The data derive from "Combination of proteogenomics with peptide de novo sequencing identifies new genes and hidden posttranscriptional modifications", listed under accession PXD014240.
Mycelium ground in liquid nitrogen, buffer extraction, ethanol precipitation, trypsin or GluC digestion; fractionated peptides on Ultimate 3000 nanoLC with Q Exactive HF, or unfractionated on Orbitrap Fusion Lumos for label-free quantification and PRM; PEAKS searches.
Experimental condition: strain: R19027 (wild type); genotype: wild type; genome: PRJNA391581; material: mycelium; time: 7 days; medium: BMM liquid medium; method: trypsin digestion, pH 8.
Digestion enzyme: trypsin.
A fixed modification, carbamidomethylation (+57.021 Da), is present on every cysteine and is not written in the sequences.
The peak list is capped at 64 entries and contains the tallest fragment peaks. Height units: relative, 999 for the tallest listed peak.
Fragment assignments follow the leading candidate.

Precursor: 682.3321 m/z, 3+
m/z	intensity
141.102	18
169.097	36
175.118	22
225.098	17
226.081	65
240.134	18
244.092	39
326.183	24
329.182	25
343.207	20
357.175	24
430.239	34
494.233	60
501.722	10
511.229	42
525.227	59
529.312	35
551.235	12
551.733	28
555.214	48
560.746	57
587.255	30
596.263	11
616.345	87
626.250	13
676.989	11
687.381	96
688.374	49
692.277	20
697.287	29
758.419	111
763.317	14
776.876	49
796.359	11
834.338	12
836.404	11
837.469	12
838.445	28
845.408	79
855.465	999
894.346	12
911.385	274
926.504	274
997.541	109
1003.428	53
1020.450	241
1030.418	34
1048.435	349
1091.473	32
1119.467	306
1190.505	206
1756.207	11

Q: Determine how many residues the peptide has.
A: Residue count: 20.

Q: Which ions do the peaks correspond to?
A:
* 141.102 = internal-AP-CO
* 169.097 = internal-AP
* 175.118 = y1
* 225.098 = internal-HS
* 226.081 = b2-H2O
* 240.134 = internal-AAP
* 244.092 = b2
* 326.183 = y3-NH3
* 329.182 = a3
* 343.207 = y3
* 357.175 = b3
* 430.239 = y4
* 494.233 = b4
* 529.312 = y5
* 551.235 = b10-H2O²⁺
* 551.733 = b10-NH3²⁺
* 587.255 = b11-NH3²⁺
* 616.345 = y6
* 687.381 = y7
* 758.419 = y8
* 796.359 = b7
* 836.404 = y17-NH3²⁺
* 837.469 = y9-H2O
* 838.445 = y9-NH3
* 855.465 = y9
* 894.346 = b8-NH3
* 911.385 = b8
* 926.504 = y10
* 997.541 = y11
* 1020.450 = a9
* 1030.418 = b9-H2O
* 1048.435 = b9
* 1119.467 = b10
* 1190.505 = b11

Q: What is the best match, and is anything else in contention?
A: [Acetyl]-SNLHSTNDHAAPAASVSPAR
Estimated confidence: 99%

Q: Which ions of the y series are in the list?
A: y1, y3, y4, y5, y6, y7, y8, y9, y10 and y11.

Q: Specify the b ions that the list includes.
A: b2, b3, b4, b7, b8, b9, b10 and b11.

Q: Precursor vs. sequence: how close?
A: Compared with the calculated m/z (682.3314), the error amounts to +1.1 ppm.